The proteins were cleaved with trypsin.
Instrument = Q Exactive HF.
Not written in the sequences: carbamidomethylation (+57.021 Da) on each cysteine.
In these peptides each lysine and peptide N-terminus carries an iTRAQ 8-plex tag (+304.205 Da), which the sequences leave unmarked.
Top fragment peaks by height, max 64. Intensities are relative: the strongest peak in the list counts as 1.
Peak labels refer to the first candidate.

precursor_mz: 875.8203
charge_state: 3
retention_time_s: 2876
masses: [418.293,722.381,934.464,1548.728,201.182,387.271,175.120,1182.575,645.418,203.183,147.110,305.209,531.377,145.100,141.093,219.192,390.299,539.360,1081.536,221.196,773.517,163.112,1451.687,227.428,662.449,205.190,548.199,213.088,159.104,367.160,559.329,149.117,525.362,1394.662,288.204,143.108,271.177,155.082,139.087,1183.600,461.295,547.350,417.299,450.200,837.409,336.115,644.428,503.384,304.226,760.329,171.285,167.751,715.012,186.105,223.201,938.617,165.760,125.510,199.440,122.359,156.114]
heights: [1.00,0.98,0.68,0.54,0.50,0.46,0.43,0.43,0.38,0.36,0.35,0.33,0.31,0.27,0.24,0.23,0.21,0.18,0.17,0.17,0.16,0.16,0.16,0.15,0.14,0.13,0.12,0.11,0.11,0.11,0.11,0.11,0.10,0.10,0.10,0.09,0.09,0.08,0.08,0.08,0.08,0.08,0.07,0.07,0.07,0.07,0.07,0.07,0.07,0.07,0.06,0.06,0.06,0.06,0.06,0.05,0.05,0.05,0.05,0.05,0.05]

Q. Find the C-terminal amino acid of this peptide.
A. Arginine, R.

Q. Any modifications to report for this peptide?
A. No, nothing to report.

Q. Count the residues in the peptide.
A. Its length is 18 residues.

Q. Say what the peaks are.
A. 155.082 (int PG); 175.120 (y1); 213.088 (int PD); 271.177 (y2-NH3); 288.204 (y2); 367.160 (int PGPD); 387.271 (y3); 390.299 (a1); 418.293 (b1); 503.384 (a2); 531.377 (b2); 539.360 (b4++); 547.350 (int NK); 548.199 (int PDYGD); 559.329 (y5); 645.418 (b3); 722.381 (y6); 837.409 (y7); 934.464 (y8); 1081.536 (y9); 1182.575 (y10); 1394.662 (y12); 1451.687 (y13); 1548.728 (y14)

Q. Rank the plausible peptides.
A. LINKPGPDTFPDYGDVLR (very high)